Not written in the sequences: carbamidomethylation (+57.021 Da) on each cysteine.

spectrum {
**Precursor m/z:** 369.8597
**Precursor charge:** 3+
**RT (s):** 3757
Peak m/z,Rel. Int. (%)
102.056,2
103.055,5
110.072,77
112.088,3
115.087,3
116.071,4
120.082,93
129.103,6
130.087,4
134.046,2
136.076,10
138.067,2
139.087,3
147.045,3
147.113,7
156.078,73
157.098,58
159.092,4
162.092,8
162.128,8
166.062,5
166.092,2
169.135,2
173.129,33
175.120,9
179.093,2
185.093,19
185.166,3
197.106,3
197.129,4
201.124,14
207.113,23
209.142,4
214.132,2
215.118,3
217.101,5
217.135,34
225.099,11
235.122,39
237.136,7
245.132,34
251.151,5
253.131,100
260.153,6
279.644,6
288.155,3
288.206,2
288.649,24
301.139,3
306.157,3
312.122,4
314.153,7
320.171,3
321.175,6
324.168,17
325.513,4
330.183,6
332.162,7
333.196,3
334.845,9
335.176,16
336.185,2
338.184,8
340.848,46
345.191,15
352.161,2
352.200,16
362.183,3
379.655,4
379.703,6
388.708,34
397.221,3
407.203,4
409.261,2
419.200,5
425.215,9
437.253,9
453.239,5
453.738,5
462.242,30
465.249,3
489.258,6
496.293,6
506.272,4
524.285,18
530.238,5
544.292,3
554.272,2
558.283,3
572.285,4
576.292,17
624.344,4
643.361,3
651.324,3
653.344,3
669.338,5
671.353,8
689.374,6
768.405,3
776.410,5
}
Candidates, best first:
#1 SPFSLSHVPH [0.99]
Calculated monoisotopic mass: 1106.5509 Da
Error: +5.7 ppm
Bond coverage: 9 of 9
From protein: Glycogen [starch] synthase, liver (GYS2, P54840)
Residues: 683-692
Measured neutral mass: 1106.557 Da
Order not fixed by the main ion series: none
Marked peaks: {"y2": 253.131, "imm(F)": 120.082, "imm(H)": 110.072, "y1": 156.078, "a2": 157.098, "y9(3+)": 340.848, "y4(2+)": 245.132, "y7(2+)": 388.708, "internal SL-CO": 173.129, "y8(2+)": 462.242, "y5(2+)": 288.649, "b2": 185.093, "y5": 576.292, "internal SHV": 324.168, "y3": 352.200, "y6(2+)": 345.191, "internal SL": 201.124, "internal SH": 225.099, "internal LSHV": 437.253, "internal SLSH": 425.215, "internal LSH": 338.184, "b3-H2O": 314.153, "internal HV": 237.136, "b3": 332.162, "y7-H2O(2+)": 379.703, "y4": 489.258, "y6": 689.374, "y5-H2O(2+)": 279.644, "y7": 776.410, "y8-H2O(2+)+i": 453.738, "y8-H2O(2+)": 453.239, "internal PFSLSH": 669.338, "internal HV-CO": 209.142, "internal VP": 197.129, "internal SHV-H2O": 306.157, "y5-H2O": 558.283, "internal SLS": 288.155, "internal LSH-H2O": 320.171, "y1-H2O": 138.067, "internal VP-CO": 169.135, "y6-H2O(2+)": 336.185}

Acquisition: The specimen is from Homo sapiens. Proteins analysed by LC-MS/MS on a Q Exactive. Sample conditions: method: Q Exactive, LC-MS/MS. Fragmented by HCD.